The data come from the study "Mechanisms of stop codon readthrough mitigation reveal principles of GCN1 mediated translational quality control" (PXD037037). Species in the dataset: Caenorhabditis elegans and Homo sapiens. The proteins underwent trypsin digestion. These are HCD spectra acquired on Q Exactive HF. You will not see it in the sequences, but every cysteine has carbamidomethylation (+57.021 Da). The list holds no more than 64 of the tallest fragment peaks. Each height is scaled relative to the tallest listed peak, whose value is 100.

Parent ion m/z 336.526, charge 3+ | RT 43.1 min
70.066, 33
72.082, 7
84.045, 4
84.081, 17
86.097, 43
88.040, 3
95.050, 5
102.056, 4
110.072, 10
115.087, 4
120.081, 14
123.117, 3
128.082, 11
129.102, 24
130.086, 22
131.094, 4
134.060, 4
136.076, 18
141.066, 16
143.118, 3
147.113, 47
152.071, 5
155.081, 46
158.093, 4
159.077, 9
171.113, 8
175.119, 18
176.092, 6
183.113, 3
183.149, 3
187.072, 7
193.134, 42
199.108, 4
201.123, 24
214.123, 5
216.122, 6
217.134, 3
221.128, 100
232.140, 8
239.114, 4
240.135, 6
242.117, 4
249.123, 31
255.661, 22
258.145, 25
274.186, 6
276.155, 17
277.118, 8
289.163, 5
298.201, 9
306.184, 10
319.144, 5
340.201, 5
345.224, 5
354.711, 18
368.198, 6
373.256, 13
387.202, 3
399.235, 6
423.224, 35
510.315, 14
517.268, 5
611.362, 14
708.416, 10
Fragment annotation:
175.119  y1
274.186  y2
373.256  y3
510.315  y4
255.661  y4^2
611.362  y5
306.184  y5^2
708.416  y6
354.711  y6^2
187.072  b2
158.093  y1-17
159.077  a2
70.066  P immonium
72.082  V immonium
86.097  L/I immonium
88.040  D immonium
110.072  H immonium
Candidates:
1. ADLPTHVVR (confidence 99%)
Modifications: none
Chemical formula: C44H74N14O13
Calculated monoisotopic mass: 1006.5560 Da
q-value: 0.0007
Protein: Probable citrate synthase, mitochondrial (cts-1, P34575)
Position in protein: 147-155
Species: Caenorhabditis elegans
Precursor neutral mass: 1006.556 Da
Order taken from the database: A1-D2